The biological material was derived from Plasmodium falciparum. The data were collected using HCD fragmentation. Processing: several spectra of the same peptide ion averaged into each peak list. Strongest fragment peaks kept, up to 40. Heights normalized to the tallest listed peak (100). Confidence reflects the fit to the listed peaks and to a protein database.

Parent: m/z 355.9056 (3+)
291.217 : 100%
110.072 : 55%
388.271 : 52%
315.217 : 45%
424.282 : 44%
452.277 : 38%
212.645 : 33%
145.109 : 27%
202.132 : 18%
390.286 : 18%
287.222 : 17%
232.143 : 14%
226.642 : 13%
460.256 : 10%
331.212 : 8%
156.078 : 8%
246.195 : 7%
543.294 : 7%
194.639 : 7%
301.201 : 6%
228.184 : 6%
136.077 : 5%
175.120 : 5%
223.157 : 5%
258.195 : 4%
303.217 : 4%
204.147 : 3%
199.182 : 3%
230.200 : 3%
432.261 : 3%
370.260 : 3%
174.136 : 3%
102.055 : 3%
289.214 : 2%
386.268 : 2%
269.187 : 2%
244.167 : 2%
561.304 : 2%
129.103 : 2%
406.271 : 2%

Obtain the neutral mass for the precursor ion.
(m/z − 1.00728) × 3 = 1064.695 Da.

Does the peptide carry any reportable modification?
Yes, report an iTRAQ 4-plex tag on the N-terminus and an iTRAQ 4-plex tag on K7.

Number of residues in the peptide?
It contains 7 residues.

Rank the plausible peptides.
(itraq4)-GLHILPK(itraq4)
Probability: 95%

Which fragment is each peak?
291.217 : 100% y1
110.072 : 55% Imm-H
388.271 : 52% y2
315.217 : 45% b2
424.282 : 44% a3
452.277 : 38% b3
212.645 : 33% none
145.109 : 27% whole tag
202.132 : 18% b1
390.286 : 18% none
287.222 : 17% a2
232.143 : 14% none
226.642 : 13% b3++
460.256 : 10% none
331.212 : 8% none
156.078 : 8% none
246.195 : 7% none
543.294 : 7% none
194.639 : 7% y2++
301.201 : 6% none
228.184 : 6% none
136.077 : 5% none
175.120 : 5% none
223.157 : 5% none
258.195 : 4% none
303.217 : 4% none
204.147 : 3% none
199.182 : 3% none
230.200 : 3% none
432.261 : 3% none
370.260 : 3% y2-H2O
174.136 : 3% a1
102.055 : 3% none
289.214 : 2% none
386.268 : 2% none
269.187 : 2% none
244.167 : 2% none
561.304 : 2% none
129.103 : 2% none
406.271 : 2% none

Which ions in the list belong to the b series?
b1, b2 and b3.

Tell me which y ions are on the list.
y1 and y2.